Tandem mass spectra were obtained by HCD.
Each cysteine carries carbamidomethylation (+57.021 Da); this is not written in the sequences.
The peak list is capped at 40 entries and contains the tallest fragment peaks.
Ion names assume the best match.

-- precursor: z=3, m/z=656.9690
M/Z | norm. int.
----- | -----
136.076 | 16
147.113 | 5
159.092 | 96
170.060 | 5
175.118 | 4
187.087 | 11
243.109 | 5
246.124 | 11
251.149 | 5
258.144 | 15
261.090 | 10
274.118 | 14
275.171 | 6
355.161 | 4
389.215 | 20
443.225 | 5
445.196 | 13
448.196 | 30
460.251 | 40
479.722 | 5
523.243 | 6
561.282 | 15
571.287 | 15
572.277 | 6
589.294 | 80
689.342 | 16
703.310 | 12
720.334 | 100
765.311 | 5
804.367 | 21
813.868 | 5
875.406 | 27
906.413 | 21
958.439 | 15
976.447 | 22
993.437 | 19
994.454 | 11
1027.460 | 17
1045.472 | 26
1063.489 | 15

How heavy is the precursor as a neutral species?
1967.885 Da, the result of (m/z minus 1.00728) times 3.

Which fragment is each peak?
imm Y = 136.076; y1 = 147.113; imm W = 159.092; int. NQ = 243.109; int. SW-CO = 246.124; int. HL = 251.149; y2-NH3 = 258.144; int. ME = 261.090; int. SW = 274.118; y2 = 275.171; y3 = 389.215; y4-NH3 = 443.225; y7-NH3(2+) = 445.196; b3 = 448.196; y4 = 460.251; b8-H2O(2+) = 479.722; b9-H2O(2+) = 523.243; b4 = 561.282; y5-H2O = 571.287; y5 = 589.294; b5 = 689.342; y6-NH3 = 703.310; y6 = 720.334; b6 = 804.367; b7 = 875.406; y7 = 906.413; b8-H2O = 958.439; b8 = 976.447; y8 = 993.437; b9-H2O = 1045.472; b9 = 1063.489

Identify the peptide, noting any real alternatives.
FYHLQDATSWMEANQK
Match confidence: near certain, 99%

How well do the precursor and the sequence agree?
theoretical_mz=656.9685; error=+0.8 ppm.

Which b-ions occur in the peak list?
b3, b4, b5, b6, b7, b8 and b9.

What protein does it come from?
RNA-binding protein 5 (RBM5, P52756), residues 147 to 162.